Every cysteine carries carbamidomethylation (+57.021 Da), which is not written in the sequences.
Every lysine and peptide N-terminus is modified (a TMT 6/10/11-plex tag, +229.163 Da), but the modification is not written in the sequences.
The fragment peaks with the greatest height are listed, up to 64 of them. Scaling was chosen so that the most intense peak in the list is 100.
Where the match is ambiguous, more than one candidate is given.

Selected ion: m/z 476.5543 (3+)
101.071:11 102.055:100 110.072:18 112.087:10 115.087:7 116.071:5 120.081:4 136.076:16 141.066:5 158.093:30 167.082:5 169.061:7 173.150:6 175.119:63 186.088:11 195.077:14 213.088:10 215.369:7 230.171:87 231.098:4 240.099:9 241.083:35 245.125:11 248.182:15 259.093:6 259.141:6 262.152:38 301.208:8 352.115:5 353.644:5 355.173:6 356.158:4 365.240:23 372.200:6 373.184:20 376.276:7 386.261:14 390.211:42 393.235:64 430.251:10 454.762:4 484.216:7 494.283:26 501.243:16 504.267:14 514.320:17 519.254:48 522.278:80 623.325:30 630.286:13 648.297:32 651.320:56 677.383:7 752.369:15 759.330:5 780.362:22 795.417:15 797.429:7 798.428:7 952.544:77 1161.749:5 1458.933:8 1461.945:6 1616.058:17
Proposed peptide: YEEEEEQSR (prob. 99%)
PTMs: only the fixed ones | Molecular formula: C56[13C]4H91N14[15N]O25 | Precursor mass error: -0.3 ppm | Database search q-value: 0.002 | Protein match: FACT complex subunit SPT16 (SUPT16H, Q9Y5B9) | Observed mass: 1426.641 Da
Ion assignments:
102.055: imm(E)
230.171: tag ion
522.278: b(2)
393.235: b(1)
175.119: y(1)
651.320: b(3)
519.254: y(4)
390.211: y(3)
262.152: y(2)
241.083: int(EE-H2O)
648.297: y(5)
623.325: a(3)
158.093: y(1)-NH3
494.283: a(2)
365.240: a(1)
780.362: b(4)
373.184: y(3)-NH3
501.243: y(4)-H2O
136.076: imm(Y)
752.369: a(4)
504.267: b(2)-H2O
630.286: y(5)-H2O
245.125: y(2)-NH3
101.071: imm(Q)
112.087: imm(R-NH3)
259.093: int(EE)
372.200: y(3)-H2O
759.330: y(6)-H2O
231.098: int(EE-CO)

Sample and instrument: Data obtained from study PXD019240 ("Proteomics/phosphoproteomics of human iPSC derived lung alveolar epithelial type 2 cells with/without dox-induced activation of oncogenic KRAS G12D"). The biological material was derived from Homo sapiens. Sample details: strain: iPSC line with NKX2-1 GFP and SFTPC tdTomato reporters; material: iPSC-derived alveolar epithelial type 2 cells; genotype: doxycycline-inducible KRAS G12D in AAVS1; extract: whole proteome; tmt mix: doxycycline vs vehicle. The protease used was trypsin. Spectrometer: Q Exactive HF-X. Fragments with a clear isotope pattern were recalculated as singly charged ions.